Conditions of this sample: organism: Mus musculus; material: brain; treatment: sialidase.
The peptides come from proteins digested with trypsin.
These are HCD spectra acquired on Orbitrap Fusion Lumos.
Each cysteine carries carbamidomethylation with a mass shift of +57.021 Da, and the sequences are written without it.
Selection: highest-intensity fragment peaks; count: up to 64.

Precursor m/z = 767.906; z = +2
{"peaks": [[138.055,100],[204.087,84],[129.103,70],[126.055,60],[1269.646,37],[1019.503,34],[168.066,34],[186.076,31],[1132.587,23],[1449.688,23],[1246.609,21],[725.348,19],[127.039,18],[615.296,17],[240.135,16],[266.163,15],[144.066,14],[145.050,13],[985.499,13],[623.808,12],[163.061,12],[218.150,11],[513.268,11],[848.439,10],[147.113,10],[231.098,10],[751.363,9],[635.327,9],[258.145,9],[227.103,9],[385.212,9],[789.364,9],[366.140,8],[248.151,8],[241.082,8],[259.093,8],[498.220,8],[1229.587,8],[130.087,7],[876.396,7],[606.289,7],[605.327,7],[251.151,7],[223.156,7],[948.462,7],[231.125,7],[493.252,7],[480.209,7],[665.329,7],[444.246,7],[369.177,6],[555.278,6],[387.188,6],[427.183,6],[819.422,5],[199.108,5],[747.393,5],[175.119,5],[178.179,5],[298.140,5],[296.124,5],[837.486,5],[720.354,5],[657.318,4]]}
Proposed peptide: HKHIAEVSQ(deam)EVTR [90%]
Explained intensity: 16%
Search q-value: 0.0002
Neutral mass: 1533.797 Da
Assignments:
175.12 → y1
720.35 → y6
819.42 → y7
948.46 → y8
1019.50 → y9
1132.59 → y10
1269.65 → y11
635.33 → y11 2+
266.16 → b2
248.15 → b2-H2O
385.21 → b3-H2O